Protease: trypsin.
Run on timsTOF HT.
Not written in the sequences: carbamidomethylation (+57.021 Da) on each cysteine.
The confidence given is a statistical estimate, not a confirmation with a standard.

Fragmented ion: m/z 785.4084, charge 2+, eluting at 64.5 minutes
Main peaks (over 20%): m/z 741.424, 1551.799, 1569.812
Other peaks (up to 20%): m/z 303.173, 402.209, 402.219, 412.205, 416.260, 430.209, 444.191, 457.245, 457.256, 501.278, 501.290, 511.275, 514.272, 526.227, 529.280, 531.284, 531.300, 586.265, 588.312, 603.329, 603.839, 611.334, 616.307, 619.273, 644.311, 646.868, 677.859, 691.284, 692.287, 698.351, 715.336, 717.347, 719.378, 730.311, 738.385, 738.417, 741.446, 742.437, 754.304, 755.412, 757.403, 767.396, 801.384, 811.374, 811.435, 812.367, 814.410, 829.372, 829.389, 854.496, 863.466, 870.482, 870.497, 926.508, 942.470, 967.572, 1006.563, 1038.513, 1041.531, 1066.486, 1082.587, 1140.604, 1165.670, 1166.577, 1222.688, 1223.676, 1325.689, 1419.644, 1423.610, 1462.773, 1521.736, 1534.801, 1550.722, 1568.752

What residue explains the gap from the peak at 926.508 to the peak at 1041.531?
A gap of 115.023 fits aspartate (D), residue mass 115.027.

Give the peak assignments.
y2 303.173, y3 416.260, y4 531.284, y6 741.424, y8 926.508, y9 1041.531, y10 1140.604, b4 430.209, b5 529.280, b6 644.311, b8 829.389, y4-NH3 514.272, y12-H2O++ 698.351, b4-H2O 412.205, b5-H2O 511.275, b8-H2O 811.374, b8-NH3 812.367, a6 616.307, prec 1569.812

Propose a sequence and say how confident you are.
VGSWVDGQPIDLQR
Estimated probability: 99%

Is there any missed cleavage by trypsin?
None present.

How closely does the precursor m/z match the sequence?
The calculated m/z comes out at 785.4046, for an error of +4.8 ppm.

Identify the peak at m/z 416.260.
The ion y3 accounts for m/z 416.260: the last 3 residues (LQR), charge 1+.